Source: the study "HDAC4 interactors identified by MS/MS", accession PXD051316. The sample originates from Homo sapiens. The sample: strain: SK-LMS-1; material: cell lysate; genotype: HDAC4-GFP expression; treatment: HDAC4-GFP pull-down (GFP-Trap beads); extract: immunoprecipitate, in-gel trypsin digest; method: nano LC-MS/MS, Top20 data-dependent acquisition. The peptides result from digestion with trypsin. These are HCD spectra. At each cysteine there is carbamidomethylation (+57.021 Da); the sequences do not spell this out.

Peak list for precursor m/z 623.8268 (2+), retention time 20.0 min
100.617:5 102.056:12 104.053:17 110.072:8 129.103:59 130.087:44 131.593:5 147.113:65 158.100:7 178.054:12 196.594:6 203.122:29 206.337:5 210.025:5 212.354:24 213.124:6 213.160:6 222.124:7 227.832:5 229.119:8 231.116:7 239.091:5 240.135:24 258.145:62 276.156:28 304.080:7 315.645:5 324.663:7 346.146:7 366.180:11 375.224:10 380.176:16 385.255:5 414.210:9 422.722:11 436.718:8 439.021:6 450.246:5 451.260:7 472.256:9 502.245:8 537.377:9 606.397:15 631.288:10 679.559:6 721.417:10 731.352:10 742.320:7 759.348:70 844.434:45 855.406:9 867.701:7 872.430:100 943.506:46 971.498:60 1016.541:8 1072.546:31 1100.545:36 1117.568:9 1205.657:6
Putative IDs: {"MVDREQLVQ(deam)K": "99%"}
Elemental formula: C52H91N15O18S
Theoretical neutral mass: 1245.6387 Da
Cleavages seen: 8 of 9
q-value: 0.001
Taxon: Homo sapiens
Observed mass: 1245.639 Da
Stretches of unproven order: M1-V2
Annotated peaks: 147.113 [y1] | 276.156 [y2] | 375.224 [y3] | 451.260 [y7++] | 1016.541 [y8] | 231.116 [b2] | 346.146 [b3] | 502.245 [b4] | 631.288 [b5] | 759.348 [b6] | 380.176 [b6++] | 872.430 [b7] | 436.718 [b7++] | 971.498 [b8] | 1100.545 [b9] | 129.103 [y1-H2O] | 130.087 [y1-NH3] | 258.145 [y2-H2O] | 742.320 [b6-NH3] | 855.406 [b7-NH3] | 203.122 [a2] | 731.352 [a6] | 844.434 [a7] | 943.506 [a8] | 1072.546 [a9] | 213.160 [internal LV] | 229.119 [internal VQ(deam)] | 414.210 [internal REQ] | 102.056 [imm(E)] | 104.053 [imm(M)]